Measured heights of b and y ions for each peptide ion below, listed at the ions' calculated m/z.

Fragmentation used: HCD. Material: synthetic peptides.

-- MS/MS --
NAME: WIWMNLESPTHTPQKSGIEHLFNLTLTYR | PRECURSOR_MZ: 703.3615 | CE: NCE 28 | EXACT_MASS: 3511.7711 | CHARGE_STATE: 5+
m/z  интенсивность  отнесение
175.12  33  y1
300.17  94  b2
338.18  13  y2
439.23  49  y3
486.25  26  b3
552.31  73  y4
639.35  26  y10++
653.36  77  y5
703.88  100  y11++
731.33  17  b5
752.40  12  y19+++
766.45  33  y6
786.09  13  y20+++
788.93  15  y13++
818.44  53  y21+++
832.44  35  y14++
844.42  29  b6
847.45  74  y22+++
878.44  20  b22+++
880.49  69  y7
890.46  45  y23+++
896.49  12  y15++
928.16  21  y24+++
966.17  61  y25+++
1009.05  56  y17++
1009.85  23  y26+++
1027.56  80  y8
1140.64  20  y9

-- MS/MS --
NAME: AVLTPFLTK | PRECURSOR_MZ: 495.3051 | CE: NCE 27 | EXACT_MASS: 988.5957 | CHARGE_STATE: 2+
m/z  интенсивность  отнесение
147.11  2  y1
171.11  49  b2
248.16  3  y2
284.20  9  b3
303.19  8  y5++
353.71  1  y6++
361.24  3  y3
385.24  5  b4
410.25  2  y7++
508.31  2  y4
605.37  55  y5
706.41  39  y6
819.50  100  y7
918.57  1  y8

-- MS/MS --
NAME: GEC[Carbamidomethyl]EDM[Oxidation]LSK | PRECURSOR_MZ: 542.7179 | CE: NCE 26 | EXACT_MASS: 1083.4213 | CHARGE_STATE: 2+
m/z  интенсивность  отнесение
147.11  9  y1
187.07  32  b2
234.14  14  y2
347.10  13  b3
347.23  5  y3
449.69  100  y7++
476.14  1  b4
494.26  6  y4
514.21  3  y8++
609.29  22  y5
738.33  36  y6
851.29  3  b7
898.36  75  y7
938.32  1  b8

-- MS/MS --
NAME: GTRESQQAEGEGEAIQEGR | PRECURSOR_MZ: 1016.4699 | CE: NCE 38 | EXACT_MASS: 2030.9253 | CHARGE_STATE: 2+
m/z  интенсивность  отнесение
159.08  18  b2
175.12  45  y1
232.14  96  y2
315.18  34  b3
361.18  18  y3
444.22  15  b4
489.24  27  y4
531.25  11  b5
602.33  23  y5
659.31  23  b6
673.36  65  y6
787.37  15  b7
802.41  9  y7
858.41  19  b8
859.43  71  y8
929.41  10  b18++
937.44  6  y17++
987.45  60  b9
988.47  28  y9
1044.47  8  b10
1045.49  100  y10
1173.51  32  b11
1174.53  50  y11
1230.53  11  b12
1245.57  53  y12
1359.58  39  b13
1373.63  29  y13
1430.61  27  b14
1543.70  13  b15
1588.72  23  y15
1717.76  14  y16

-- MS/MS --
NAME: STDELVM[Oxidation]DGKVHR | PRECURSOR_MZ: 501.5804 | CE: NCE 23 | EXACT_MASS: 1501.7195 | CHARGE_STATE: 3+
m/z  интенсивность  отнесение
175.12  3  y1
189.09  48  b2
206.13  1  y3++
270.17  1  y4++
298.68  4  y5++
304.11  6  b3
312.18  2  y2
356.20  1  y6++
411.25  2  y3
429.72  11  y7++
433.16  6  b4
479.25  35  y8++
535.79  29  y9++
539.34  1  y4
546.24  2  b5
596.36  1  y5
600.31  22  y10++
645.31  1  b6
657.83  100  y11++
664.81  1  b12++
708.35  5  y12++
711.39  1  y6
858.43  1  y7
907.37  1  b8
957.49  1  y8
1070.58  1  y9

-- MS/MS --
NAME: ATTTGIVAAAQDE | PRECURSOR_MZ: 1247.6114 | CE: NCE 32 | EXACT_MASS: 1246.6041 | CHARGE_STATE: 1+
m/z  интенсивность  отнесение
148.06  19  y1
173.09  22  b2
263.09  19  y2
274.14  5  b3
375.19  11  b4
391.15  51  y3
432.21  100  b5
462.18  27  y4
533.22  12  y5
545.29  89  b6
604.26  17  y6
644.36  45  b7
703.33  9  y7
715.40  36  b8
786.44  26  b9
857.47  9  b10

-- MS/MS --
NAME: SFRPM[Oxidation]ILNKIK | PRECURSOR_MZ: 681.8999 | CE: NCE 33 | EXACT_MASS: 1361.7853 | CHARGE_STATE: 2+
m/z  интенсивность  отнесение
147.11  99  y1
235.11  7  b2
260.20  59  y2
318.15  12  b5++
374.69  9  b6++
388.29  17  y3
391.21  35  b3
502.33  7  y4
608.85  100  b10++
635.30  14  b5
748.38  45  b6
861.47  67  b7
975.51  78  b8
1103.60  47  b9
1216.69  16  b10

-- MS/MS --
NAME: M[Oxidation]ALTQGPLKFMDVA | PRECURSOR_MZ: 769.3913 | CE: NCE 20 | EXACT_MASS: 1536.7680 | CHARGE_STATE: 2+
m/z  интенсивность  отнесение
189.12  9  y2
219.08  13  b2
304.15  4  y3
332.16  22  b3
433.21  13  b4
435.19  5  y4
478.77  1  b9++
552.30  8  b10++
561.27  14  b5
582.26  7  y5
603.81  3  y11++
617.82  9  b11++
618.29  10  b6
660.36  4  y12++
675.33  100  b12++
710.35  11  y6
724.87  75  b13++
828.43  11  b8
920.49  10  y8
956.52  11  b9
977.51  22  y9
1103.59  8  b10
1105.57  8  y10
1206.62  19  y11
1234.63  12  b11
1319.70  4  y12
1349.66  11  b12

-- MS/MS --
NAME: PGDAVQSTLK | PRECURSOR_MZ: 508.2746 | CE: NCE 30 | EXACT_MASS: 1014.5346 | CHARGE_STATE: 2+
m/z  интенсивность  отнесение
147.11  93  y1
155.08  89  b2
260.20  28  y2
270.11  100  b3
341.15  60  b4
361.24  11  y3
440.21  32  b5
448.28  33  y4
568.27  17  b6
576.34  41  y5
675.40  20  y6
746.44  29  y7
861.47  28  y8
918.49  46  y9

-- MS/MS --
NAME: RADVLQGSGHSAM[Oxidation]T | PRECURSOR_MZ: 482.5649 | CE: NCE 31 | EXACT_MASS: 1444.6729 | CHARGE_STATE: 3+
m/z  интенсивность  отнесение
120.07  10  y1
267.10  3  y2
278.17  3  b5++
343.17  38  b3
370.71  1  b7++
442.24  100  b4
511.26  5  b10++
554.78  7  b11++
555.32  50  b5
562.23  4  y5
590.30  7  b12++
663.81  3  b13++
683.38  6  b6
706.28  3  y7
740.40  1  b7
763.30  18  y8
884.46  3  b9

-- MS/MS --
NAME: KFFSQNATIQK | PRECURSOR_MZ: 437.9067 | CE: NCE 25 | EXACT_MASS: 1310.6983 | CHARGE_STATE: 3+
m/z  интенсивность  отнесение
147.11  28  y1
194.63  3  y3++
245.16  6  y4++
275.17  29  y2
276.17  13  b2
280.67  1  y5++
319.67  3  b5++
337.70  2  y6++
376.69  10  b6++
388.26  53  y3
412.21  9  b7++
423.24  34  b3
445.24  1  y8++
462.73  2  b8++
489.30  100  y4
510.27  22  b4
518.77  1  y9++
519.27  1  b9++
560.34  42  y5
583.30  1  b10++
638.33  33  b5
674.38  46  y6
752.37  34  b6
802.44  1  y7
823.41  5  b7
924.46  2  b8
1037.54  1  b9

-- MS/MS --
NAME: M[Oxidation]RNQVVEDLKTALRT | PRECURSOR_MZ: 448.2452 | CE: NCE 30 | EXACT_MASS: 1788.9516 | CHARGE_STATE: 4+
m/z  интенсивность  отнесение
120.07  7  y1
209.60  4  b3++
273.63  21  b4++
276.17  3  y2
304.14  2  b2
323.16  5  b5++
345.22  9  y6++
389.25  7  y3
401.76  22  y7++
418.19  16  b3
444.23  2  b11+++
459.27  18  y8++
460.29  21  y4
523.80  47  y9++
546.25  53  b4
561.34  58  y5
573.33  100  y10++
622.86  10  y11++
645.31  13  b5
689.43  21  y6
802.51  9  y7
917.54  11  y8
1046.58  4  y9